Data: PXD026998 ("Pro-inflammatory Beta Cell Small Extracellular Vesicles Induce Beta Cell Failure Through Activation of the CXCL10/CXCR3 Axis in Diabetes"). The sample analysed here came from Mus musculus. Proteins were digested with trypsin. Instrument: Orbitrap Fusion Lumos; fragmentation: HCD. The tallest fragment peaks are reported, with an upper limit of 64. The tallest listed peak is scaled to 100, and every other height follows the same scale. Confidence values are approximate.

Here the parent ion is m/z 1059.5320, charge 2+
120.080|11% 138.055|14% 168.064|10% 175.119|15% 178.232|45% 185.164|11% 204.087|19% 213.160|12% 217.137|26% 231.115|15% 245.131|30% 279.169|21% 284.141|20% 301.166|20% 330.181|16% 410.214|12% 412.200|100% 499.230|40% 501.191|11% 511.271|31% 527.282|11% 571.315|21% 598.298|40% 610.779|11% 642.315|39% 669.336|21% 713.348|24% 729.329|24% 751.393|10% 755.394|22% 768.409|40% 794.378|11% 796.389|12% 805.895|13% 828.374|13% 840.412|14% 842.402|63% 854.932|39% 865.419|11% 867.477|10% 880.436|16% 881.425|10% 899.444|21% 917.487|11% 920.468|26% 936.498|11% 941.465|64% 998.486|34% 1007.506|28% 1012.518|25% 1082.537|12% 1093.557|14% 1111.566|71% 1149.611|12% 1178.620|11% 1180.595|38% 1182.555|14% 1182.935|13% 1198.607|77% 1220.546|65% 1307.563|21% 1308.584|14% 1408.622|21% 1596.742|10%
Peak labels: 120.080 F immonium | 185.164 a(2) | 213.160 b(2) | 279.169 y(2) | 410.214 y(3) | 412.200 int. PWQ | 499.230 int. SPWQ | 511.271 int. PWQV | 527.282 b(5) | 642.315 b(6) | 713.348 b(7) | 755.394 int. PWQVML | 842.402 b(8) | 920.468 y(7) | 941.465 b(9) | 998.486 b(10) | 1007.506 y(8) | 1093.557 b(11)-H2O | 1111.566 b(11) | 1180.595 b(12)-H2O | 1198.607 b(12)
Candidate sequences: {"IVEGQDAEVGLSPWQVMLF": "99%"}
Chemical formula: C97H148N22O29S
Calculated monoisotopic mass: 2117.0503 Da
Matched intensity: 48%
Bonds covered: 11 of 18
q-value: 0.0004
From protein: Prothrombin (F2, P00735)
Position in protein: 367-385
Termini: one end was not made by the enzyme